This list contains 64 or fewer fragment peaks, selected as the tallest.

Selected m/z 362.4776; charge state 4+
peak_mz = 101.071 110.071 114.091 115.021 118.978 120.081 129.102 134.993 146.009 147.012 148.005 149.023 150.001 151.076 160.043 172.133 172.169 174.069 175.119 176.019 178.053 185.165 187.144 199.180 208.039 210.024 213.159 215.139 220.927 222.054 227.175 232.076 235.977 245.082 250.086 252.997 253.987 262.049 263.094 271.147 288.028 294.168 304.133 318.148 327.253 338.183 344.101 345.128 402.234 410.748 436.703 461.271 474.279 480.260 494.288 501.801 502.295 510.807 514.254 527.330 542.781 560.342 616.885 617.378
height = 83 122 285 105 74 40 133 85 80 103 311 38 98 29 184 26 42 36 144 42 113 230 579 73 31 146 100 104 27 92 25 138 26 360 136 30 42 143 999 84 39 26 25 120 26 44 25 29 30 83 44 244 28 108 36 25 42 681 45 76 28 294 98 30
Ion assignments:
ion	m/z
y1	175.119
y5	527.330
y7^2	410.748
y8^2	461.271
y9^2	510.807
y10^2	560.342
y11^2	616.885
b2	215.139
y7-NH3^2	402.234
y9-H2O^2	501.801
y9-NH3^2	502.295
a2	187.144
int(VTH)	338.183
imm(H)	110.071
Best candidate: TLLVVTHRPALAR
Match confidence: very strong
Monoisotopic mass: 1445.8831 Da | Mass error: -1.2 ppm | Share of listed intensity explained: 33% | Bond coverage: 7 of 12 | Source protein: Probable ATP-binding component of ABC transporter (PA4222, Q9HWG7) | Order taken from the database: T1-L2, H7-R8, P9-A12

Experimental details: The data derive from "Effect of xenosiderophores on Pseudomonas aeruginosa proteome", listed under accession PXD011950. The sample originates from Pseudomonas aeruginosa PAO1. The sample: strain: PAO1; material: cell lysate; medium: iron-starvation medium. The proteins underwent trypsin digestion. For these measurements the instrument was Q Exactive.